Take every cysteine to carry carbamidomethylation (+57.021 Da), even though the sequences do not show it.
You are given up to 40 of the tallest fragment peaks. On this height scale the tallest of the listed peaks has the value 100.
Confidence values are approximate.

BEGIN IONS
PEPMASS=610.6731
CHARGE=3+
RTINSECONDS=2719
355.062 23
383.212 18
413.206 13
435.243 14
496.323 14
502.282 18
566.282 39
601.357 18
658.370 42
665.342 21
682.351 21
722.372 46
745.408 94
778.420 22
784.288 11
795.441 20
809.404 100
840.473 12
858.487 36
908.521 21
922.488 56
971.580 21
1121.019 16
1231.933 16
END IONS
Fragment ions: y3 = 435.243, y4-CH4SO = 502.282, y4 = 566.282, y6-CH4SO = 658.370, y5 = 665.342, b7 = 682.351, y6 = 722.372, y7-CH4SO = 745.408, b8-NH3 = 778.420, b8 = 795.441, y7 = 809.404, y16(2+) = 858.487, b9 = 908.521, y8 = 922.488, y9-CH4SO = 971.580
Peptide call: NLANPTALLLSGVMM(+15.99)LR
Probability: 90%
Could also be: NLANPTALLLSGVM(+15.99)MLR 5%
The doubt is over which residue is modified.
PTMs: oxidation on M15
Precursor mass error: +3.9 ppm
Matched intensity: 80%

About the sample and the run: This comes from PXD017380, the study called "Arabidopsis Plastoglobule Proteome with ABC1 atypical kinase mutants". The sample under study is from Arabidopsis thaliana. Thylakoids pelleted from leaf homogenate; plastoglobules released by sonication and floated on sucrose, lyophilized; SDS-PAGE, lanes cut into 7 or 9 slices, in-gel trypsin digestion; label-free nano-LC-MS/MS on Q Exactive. Sample conditions: strain: Col-0; time: 2.5 weeks growth; medium: soil, 16 hour photoperiod. The peptides come from proteins digested with trypsin. Spectra from Q Exactive.